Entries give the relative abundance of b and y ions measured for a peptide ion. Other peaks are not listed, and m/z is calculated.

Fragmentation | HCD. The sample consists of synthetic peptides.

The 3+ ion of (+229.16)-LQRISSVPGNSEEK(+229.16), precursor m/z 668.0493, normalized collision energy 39
pico m/z 314.211, int. 35 b3++; pico m/z 343.254, int. 24 b1; pico m/z 370.753, int. 4 b4++; pico m/z 376.276, int. 100 y1; pico m/z 414.269, int. 17 b5++
pico m/z 457.785, int. 87 b6++; pico m/z 471.313, int. 17 b2; pico m/z 495.259, int. 67 y7++; pico m/z 505.318, int. 96 y2; pico m/z 507.319, int. 45 b7++
pico m/z 555.845, int. 17 b8++; pico m/z 584.356, int. 20 b9++; pico m/z 634.361, int. 44 y3; pico m/z 641.377, int. 31 b10++; pico m/z 684.893, int. 11 b11++
pico m/z 721.393, int. 55 y4; pico m/z 749.415, int. 17 b12++; pico m/z 766.418, int. 3 y12++; pico m/z 813.936, int. 15 b13++; pico m/z 827.530, int. 8 b5
pico m/z 830.447, int. 8 y13++; pico m/z 835.436, int. 29 y5; pico m/z 892.457, int. 50 y6; pico m/z 914.562, int. 36 b6; pico m/z 989.510, int. 86 y7
pico m/z 1013.630, int. 38 b7; pico m/z 1088.578, int. 4 y8; pico m/z 1167.705, int. 4 b9; pico m/z 1175.611, int. 2 y9; pico m/z 1262.643, int. 3 y10
pico m/z 1281.748, int. 4 b10; pico m/z 1375.727, int. 2 y11; pico m/z 1497.822, int. 2 b12

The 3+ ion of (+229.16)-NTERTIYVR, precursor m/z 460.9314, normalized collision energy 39
pico m/z 175.119, int. 100 y1; pico m/z 219.129, int. 1 y3++; pico m/z 274.187, int. 15 y2; pico m/z 344.213, int. 20 b1; pico m/z 365.706, int. 23 b4++
pico m/z 404.245, int. 26 y6++; pico m/z 416.230, int. 19 b5++; pico m/z 437.251, int. 66 y3; pico m/z 445.261, int. 39 b2; pico m/z 468.767, int. 5 y7++
pico m/z 472.772, int. 46 b6++; pico m/z 519.291, int. 7 y8++; pico m/z 550.335, int. 32 y4; pico m/z 554.303, int. 58 b7++; pico m/z 574.303, int. 26 b3
pico m/z 603.838, int. 20 b8++; pico m/z 651.382, int. 35 y5; pico m/z 944.536, int. 2 b6; pico m/z 1107.600, int. 2 b7

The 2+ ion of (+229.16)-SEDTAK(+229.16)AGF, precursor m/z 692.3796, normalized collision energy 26
pico m/z 317.202, int. 12 b1; pico m/z 446.245, int. 22 b2; pico m/z 545.811, int. 54 b6++; pico m/z 561.272, int. 100 b3; pico m/z 581.329, int. 59 b7++
pico m/z 609.840, int. 42 b8++; pico m/z 651.403, int. 13 y4; pico m/z 662.319, int. 11 b4; pico m/z 722.440, int. 13 y5; pico m/z 733.357, int. 13 b5
pico m/z 823.488, int. 90 y6; pico m/z 938.514, int. 18 y7; pico m/z 1067.557, int. 10 y8

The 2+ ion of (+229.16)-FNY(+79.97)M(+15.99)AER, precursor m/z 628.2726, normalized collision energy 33
pico m/z 175.119, int. 100 y1; pico m/z 304.162, int. 19 y2; pico m/z 375.199, int. 10 y3; pico m/z 377.239, int. 22 b1; pico m/z 491.282, int. 14 b2
pico m/z 734.311, int. 27 b3; pico m/z 879.307, int. 8 y6; pico m/z 881.347, int. 14 b4; pico m/z 952.384, int. 15 b5; pico m/z 1081.426, int. 20 b6

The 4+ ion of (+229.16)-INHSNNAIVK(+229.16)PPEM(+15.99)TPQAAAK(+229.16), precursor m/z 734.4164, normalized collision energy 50
pico m/z 297.682, int. 30 b3++; pico m/z 341.198, int. 21 b4++; pico m/z 343.254, int. 35 b1; pico m/z 376.276, int. 47 y1; pico m/z 398.219, int. 21 b5++
pico m/z 447.313, int. 40 y2; pico m/z 455.241, int. 31 b6++; pico m/z 457.297, int. 100 b2; pico m/z 490.759, int. 15 b7++; pico m/z 518.350, int. 34 y3
pico m/z 589.387, int. 36 y4; pico m/z 594.356, int. 28 b3; pico m/z 681.388, int. 13 b4; pico m/z 717.446, int. 6 y5; pico m/z 775.464, int. 2 b10++
pico m/z 795.431, int. 6 b5; pico m/z 814.498, int. 21 y6; pico m/z 909.474, int. 11 b6; pico m/z 915.546, int. 1 y7; pico m/z 980.511, int. 10 b7
pico m/z 1093.595, int. 6 b8; pico m/z 1192.664, int. 3 b9

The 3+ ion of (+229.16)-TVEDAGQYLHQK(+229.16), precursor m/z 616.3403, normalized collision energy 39
pico m/z 321.200, int. 53 y3++; pico m/z 331.218, int. 12 b1; pico m/z 376.276, int. 67 y1; pico m/z 377.742, int. 7 y4++; pico m/z 430.286, int. 13 b2
pico m/z 459.274, int. 4 y5++; pico m/z 504.334, int. 100 y2; pico m/z 551.814, int. 2 y7++; pico m/z 559.329, int. 16 b3; pico m/z 587.333, int. 4 y8++
pico m/z 641.393, int. 71 y3; pico m/z 672.343, int. 3 b10++; pico m/z 674.356, int. 62 b4; pico m/z 709.367, int. 1 y10++; pico m/z 736.373, int. 1 b11++
pico m/z 745.393, int. 28 b5; pico m/z 754.477, int. 15 y4; pico m/z 802.414, int. 29 b6; pico m/z 917.541, int. 7 y5; pico m/z 930.473, int. 58 b7
pico m/z 1093.536, int. 20 b8; pico m/z 1102.621, int. 2 y7; pico m/z 1206.620, int. 9 b9

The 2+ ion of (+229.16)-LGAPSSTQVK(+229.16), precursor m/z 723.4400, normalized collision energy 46
pico m/z 343.254, int. 50 b1; pico m/z 376.276, int. 49 y1; pico m/z 400.276, int. 100 b2; pico m/z 471.313, int. 55 b3; pico m/z 475.344, int. 22 y2
pico m/z 568.366, int. 3 b4; pico m/z 603.403, int. 8 y3; pico m/z 655.398, int. 7 b5; pico m/z 704.450, int. 5 y4; pico m/z 742.430, int. 6 b6
pico m/z 791.482, int. 4 y5; pico m/z 843.477, int. 4 b7; pico m/z 878.514, int. 3 y6; pico m/z 971.536, int. 4 b8; pico m/z 975.567, int. 7 y7
pico m/z 1103.626, int. 2 y9

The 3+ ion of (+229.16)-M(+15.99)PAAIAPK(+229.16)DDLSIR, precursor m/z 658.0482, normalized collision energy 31
pico m/z 175.119, int. 30 y1; pico m/z 288.203, int. 2 y2; pico m/z 375.235, int. 3 y3; pico m/z 377.206, int. 44 b1; pico m/z 488.319, int. 70 y4
pico m/z 545.295, int. 2 b3; pico m/z 586.845, int. 33 y8++; pico m/z 603.346, int. 29 y5; pico m/z 616.333, int. 12 b4; pico m/z 622.364, int. 21 y9++
pico m/z 627.886, int. 3 b8++; pico m/z 678.906, int. 7 y10++; pico m/z 685.399, int. 19 b9++; pico m/z 714.425, int. 8 y11++; pico m/z 718.373, int. 3 y6
pico m/z 729.417, int. 7 b5; pico m/z 742.913, int. 41 b10++; pico m/z 749.943, int. 4 y12++; pico m/z 798.470, int. 100 y13++; pico m/z 800.454, int. 7 b6
pico m/z 842.971, int. 9 b12++; pico m/z 899.513, int. 8 b13++; pico m/z 1172.684, int. 13 y8; pico m/z 1243.721, int. 6 y9; pico m/z 1356.805, int. 2 y10
pico m/z 1427.842, int. 1 y11; pico m/z 1595.932, int. 2 y13

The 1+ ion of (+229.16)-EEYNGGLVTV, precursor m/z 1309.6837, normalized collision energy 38
pico m/z 219.134, int. 2 y2; pico m/z 359.213, int. 61 b1; pico m/z 431.286, int. 1 y4; pico m/z 488.255, int. 100 b2; pico m/z 651.319, int. 36 b3
pico m/z 765.362, int. 40 b4; pico m/z 822.383, int. 35 b5; pico m/z 879.405, int. 99 b6; pico m/z 992.489, int. 41 b7; pico m/z 1091.557, int. 13 b8
pico m/z 1192.605, int. 3 b9

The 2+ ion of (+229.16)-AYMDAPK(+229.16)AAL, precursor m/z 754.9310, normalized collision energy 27
pico m/z 301.207, int. 29 b1; pico m/z 464.271, int. 19 b2; pico m/z 595.311, int. 11 b3; pico m/z 604.831, int. 2 y9++; pico m/z 618.347, int. 20 b7++
pico m/z 653.865, int. 33 b8++; pico m/z 689.384, int. 51 b9++; pico m/z 710.338, int. 100 b4; pico m/z 728.487, int. 26 y5; pico m/z 781.375, int. 24 b5
pico m/z 799.524, int. 79 y6; pico m/z 914.551, int. 11 y7; pico m/z 1045.591, int. 9 y8; pico m/z 1208.655, int. 14 y9